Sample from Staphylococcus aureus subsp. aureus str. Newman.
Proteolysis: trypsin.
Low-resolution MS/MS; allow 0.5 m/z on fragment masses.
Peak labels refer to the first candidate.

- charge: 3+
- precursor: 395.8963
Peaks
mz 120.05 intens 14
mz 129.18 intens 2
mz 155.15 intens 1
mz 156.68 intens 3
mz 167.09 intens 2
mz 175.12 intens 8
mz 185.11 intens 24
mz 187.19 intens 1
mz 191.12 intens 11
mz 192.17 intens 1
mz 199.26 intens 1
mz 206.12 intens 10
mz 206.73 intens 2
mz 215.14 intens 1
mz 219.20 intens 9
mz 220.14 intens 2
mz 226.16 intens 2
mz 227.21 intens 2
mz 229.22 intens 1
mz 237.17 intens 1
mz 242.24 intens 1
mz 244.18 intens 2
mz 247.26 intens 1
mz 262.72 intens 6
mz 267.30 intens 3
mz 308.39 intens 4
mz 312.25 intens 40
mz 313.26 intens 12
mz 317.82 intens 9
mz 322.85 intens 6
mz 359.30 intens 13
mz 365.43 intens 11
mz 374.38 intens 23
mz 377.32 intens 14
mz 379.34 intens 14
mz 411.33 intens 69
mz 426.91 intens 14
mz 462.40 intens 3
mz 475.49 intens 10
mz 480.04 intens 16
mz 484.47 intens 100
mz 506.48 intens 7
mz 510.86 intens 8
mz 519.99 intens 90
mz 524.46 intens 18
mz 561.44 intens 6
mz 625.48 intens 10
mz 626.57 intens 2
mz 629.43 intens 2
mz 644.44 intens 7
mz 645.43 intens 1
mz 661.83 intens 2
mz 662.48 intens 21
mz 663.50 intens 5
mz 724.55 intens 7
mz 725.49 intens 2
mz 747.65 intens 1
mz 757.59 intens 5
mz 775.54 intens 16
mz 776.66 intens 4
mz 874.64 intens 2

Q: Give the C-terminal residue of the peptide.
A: R = arginine.

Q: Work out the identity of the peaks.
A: 175.12 is y1 +R, 312.25 is y2 +H, 156.68 is y2^2, 411.33 is y3 +V, 206.12 is y3^2, 524.46 is y4 +I, 262.72 is y4^2, 625.48 is y5 +T, 724.55 is y6 +V, 426.91 is y7^2 +K, 484.47 is y8^2 +D, 519.99 is y9^2 +A, 219.20 is b2 +FA, 462.40 is b4 +DK, 561.44 is b5 +V, 662.48 is b6 +T, 775.54 is b7 +I, 475.49 is y8-H2O^2, 510.86 is y9-H2O^2, 644.44 is b6-H2O, 322.85 is b6-H2O^2, 757.59 is b7-H2O, 379.34 is b7-H2O^2, 191.12 is a2, 626.57 is y5 isotope, 663.50 is b6 isotope, 725.49 is y6 isotope, 776.66 is b7 isotope

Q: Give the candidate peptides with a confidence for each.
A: FADKVTIVHR
Match confidence: firm

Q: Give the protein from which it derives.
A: Thioredoxin reductase (trxB, P66010), residues 166 to 175.

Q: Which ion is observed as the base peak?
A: m/z: 484.47 | Ion: y8^2 | Description: the last 8 residues (DKVTIVHR), charge 2+